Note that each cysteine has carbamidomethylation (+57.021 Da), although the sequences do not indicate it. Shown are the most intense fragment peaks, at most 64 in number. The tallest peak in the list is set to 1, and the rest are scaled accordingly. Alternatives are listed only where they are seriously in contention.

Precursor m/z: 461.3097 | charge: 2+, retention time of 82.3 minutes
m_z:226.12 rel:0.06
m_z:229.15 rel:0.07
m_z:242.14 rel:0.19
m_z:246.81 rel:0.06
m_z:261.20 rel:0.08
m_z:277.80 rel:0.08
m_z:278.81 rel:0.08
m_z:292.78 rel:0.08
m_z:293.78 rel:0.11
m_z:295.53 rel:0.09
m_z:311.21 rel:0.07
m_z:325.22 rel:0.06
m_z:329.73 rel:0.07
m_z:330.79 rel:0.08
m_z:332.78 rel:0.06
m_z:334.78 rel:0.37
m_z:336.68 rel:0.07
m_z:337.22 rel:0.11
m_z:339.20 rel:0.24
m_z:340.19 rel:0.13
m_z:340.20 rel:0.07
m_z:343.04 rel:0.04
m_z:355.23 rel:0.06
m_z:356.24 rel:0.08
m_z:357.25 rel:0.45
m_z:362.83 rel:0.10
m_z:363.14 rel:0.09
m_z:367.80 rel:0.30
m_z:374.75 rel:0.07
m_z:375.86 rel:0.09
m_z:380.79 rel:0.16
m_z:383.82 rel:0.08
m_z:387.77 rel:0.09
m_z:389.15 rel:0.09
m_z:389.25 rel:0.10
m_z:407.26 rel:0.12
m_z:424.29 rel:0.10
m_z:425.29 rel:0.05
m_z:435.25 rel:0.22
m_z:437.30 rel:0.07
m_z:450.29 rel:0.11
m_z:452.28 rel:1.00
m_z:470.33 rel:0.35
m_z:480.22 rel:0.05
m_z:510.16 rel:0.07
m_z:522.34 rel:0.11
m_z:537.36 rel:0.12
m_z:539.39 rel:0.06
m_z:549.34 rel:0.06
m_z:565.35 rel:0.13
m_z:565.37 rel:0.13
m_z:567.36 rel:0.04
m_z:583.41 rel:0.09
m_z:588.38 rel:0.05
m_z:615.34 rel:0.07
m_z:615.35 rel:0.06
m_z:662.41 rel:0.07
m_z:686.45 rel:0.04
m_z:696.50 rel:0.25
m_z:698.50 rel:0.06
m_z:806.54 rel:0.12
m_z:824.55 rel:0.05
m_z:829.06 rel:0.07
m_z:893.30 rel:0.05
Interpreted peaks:
ion	m/z
y3	357.25
y4	470.33
y5	583.41
y6	696.50
y7	824.55
b2	226.12
b3	339.20
b4	452.28
b5	565.37
b6	662.41
b4-NH3	435.25
a3	311.21
QLI internal	355.23
Peptide matches:
  PQLIIPIK - good
Modified residues: none | Molecular formula: C45H80N10O10 | Theoretical neutral mass: 920.6059 Da | Error: -1.1 ppm | Cleavages seen: 6 of 7 | Neutral mass: 920.605 Da | Order not fixed by the main ion series: I7-K8

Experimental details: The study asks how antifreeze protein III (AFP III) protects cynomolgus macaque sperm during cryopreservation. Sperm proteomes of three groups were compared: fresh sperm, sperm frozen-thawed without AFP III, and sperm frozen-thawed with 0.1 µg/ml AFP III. Sample details: organism: Macaca fascicularis; material: sperm. The protease here was trypsin. Acquired on timsTOF Pro.